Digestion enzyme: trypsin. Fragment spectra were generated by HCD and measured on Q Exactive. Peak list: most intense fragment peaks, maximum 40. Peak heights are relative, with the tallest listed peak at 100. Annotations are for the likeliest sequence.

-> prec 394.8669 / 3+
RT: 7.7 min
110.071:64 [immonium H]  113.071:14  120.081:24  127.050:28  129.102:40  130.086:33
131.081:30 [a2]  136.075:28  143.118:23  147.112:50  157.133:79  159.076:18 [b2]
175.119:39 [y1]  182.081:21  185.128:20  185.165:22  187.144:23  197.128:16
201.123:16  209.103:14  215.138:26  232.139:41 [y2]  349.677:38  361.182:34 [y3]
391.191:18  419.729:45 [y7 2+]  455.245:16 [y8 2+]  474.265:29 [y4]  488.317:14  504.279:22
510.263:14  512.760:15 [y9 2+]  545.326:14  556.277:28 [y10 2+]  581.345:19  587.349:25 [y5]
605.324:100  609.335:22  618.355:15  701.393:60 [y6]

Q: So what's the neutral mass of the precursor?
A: The calculation (m/z − 1.00728) × 3 returns 1181.579 Da.

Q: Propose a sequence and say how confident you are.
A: ASDAHNLLEGR
Probability correct: 0.99

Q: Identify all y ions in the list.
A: y1, y2, y3, y4, y5, y6, y7, y8, y9 and y10.